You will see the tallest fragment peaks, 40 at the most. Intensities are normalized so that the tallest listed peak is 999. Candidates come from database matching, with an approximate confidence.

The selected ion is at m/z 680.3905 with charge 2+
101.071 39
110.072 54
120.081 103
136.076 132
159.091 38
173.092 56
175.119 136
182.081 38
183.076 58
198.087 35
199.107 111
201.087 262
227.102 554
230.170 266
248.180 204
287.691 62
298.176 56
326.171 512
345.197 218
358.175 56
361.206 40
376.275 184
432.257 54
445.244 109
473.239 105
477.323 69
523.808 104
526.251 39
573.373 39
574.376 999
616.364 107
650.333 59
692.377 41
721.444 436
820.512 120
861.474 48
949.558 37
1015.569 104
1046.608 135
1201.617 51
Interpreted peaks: imm F 120.081; a2 173.092; b2-H2O 183.076; int(PT) 199.107; b2 201.087; int(PE) 227.102; intact tag 230.170; int(PEV) 326.171; y1 376.275; int(VFPT) 445.244; int(PEVF) 473.239; y2 477.323; y7^2+ 523.808; y3 574.376; y4 721.444; y5 820.512; y6 949.558; y7 1046.608
Call: EALPEVFPTK[+229.1629] - 99%
Mods: a TMT 6/10/11-plex tag on K10 | Molecular formula: C61[13C]4H103N12[15N]O18 | Monoisotopic mass: 1358.7649 Da | Precursor mass error: +1.2 ppm | Matched intensity: 72% | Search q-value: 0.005 | From protein: HU family DNA-binding protein (DQK91_13840, A0A6P1ZEN4) | Position in protein: 13-22 | Taxon: Oceanidesulfovibrio marinus

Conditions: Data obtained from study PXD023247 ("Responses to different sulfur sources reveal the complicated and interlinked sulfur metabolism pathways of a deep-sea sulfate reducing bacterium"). The material is from Oceanidesulfovibrio marinus. Sample details: run type: fraction series; strain: CS1; material: cells. The proteins underwent trypsin digestion. Fragmentation was carried out by HCD, with Q Exactive Plus as the instrument.